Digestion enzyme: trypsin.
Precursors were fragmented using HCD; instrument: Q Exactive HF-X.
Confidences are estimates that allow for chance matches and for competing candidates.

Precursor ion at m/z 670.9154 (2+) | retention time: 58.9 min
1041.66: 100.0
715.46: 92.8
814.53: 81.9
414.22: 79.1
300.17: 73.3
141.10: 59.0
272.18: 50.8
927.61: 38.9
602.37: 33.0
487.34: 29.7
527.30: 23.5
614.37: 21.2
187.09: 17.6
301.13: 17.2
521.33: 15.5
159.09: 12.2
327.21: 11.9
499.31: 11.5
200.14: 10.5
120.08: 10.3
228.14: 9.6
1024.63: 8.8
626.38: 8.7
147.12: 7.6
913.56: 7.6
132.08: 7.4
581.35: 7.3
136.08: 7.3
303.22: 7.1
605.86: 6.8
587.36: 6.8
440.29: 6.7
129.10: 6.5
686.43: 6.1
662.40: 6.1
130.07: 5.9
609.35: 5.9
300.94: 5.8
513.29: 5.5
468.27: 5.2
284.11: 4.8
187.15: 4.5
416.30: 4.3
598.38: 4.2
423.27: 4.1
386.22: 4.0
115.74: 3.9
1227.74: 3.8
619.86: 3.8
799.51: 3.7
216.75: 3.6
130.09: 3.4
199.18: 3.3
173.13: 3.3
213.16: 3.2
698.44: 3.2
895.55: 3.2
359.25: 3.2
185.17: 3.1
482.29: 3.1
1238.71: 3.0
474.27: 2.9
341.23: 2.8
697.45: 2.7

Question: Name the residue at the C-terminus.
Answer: That is lysine (K).

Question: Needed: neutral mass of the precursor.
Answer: Result 1339.816 Da; calc: (m/z − 1.00728) × 2.

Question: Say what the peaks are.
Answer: 129.10: y1-H2O, 130.09: y1-NH3, 147.12: y1, 159.09: W immonium, 185.17: int LV-CO, 200.14: int NL-CO, 213.16: int LV, 228.14: int NL, 272.18: a2, 300.17: b2, 301.13: int WN, 303.22: y2, 327.21: int NLV, 386.22: a3, 414.22: b3, 416.30: y3, 440.29: int NLVL, 487.34: y4, 499.31: a4, 513.29: int WNLV, 521.33: y9^2+, 527.30: b4, 598.38: a5, 602.37: y5, 605.86: y10-NH3^2+, 609.35: b5-NH3, 614.37: y10^2+, 626.38: b5, 662.40: precursor-NH3^2+, 697.45: y6-H2O, 715.46: y6, 814.53: y7, 927.61: y8, 1024.63: y9-NH3, 1041.66: y9, 1227.74: y10

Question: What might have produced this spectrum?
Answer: LWNLVLDALRK - secure